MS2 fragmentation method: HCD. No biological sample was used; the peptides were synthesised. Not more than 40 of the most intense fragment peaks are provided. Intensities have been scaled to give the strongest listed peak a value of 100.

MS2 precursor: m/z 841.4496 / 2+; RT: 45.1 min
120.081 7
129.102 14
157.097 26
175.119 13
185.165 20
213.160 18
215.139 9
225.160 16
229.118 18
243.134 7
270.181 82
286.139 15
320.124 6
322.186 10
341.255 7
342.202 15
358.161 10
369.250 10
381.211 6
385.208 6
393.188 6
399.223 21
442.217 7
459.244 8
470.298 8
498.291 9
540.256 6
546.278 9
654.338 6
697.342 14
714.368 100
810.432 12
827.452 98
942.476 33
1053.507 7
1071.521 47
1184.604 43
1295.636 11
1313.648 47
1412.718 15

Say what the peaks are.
{"175.119": "y1+", "322.186": "y2+", "459.244": "y3+", "546.278": "y4+", "714.368": "y6+", "827.452": "y7+", "942.476": "y8+", "1071.521": "y9+", "1184.604": "y10+", "1313.648": "y11+", "1412.718": "y12+", "157.097": "b2+", "270.181": "b3+", "369.250": "b4+", "498.291": "b5+", "442.217": "y3-NH3+", "697.342": "y6-NH3+", "810.432": "y7-NH3+", "1053.507": "y9-H2O+", "1295.636": "y11-H2O+", "129.102": "a2+", "341.255": "a4+", "470.298": "a5+", "185.165": "internal VL-CO", "213.160": "internal VL", "215.139": "internal EI-CO", "229.118": "internal VE", "243.134": "internal EI", "342.202": "internal LVE", "358.161": "internal IED", "393.188": "internal PASH", "540.256": "internal PASHF", "120.081": "Imm-F"}

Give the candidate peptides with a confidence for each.
GVLVEIEDLPASHFR (prob. 99%)

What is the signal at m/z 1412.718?
That's y12+ at m/z 1412.718, in other words the last 12 residues (VEIEDLPASHFR), charge 1+.

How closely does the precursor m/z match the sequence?
Theoretical m/z 841.4490; mass error +0.7 ppm.

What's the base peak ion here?
The peak at m/z 714.368 comes from y6+, that is, the last 6 residues (PASHFR), charge 1+.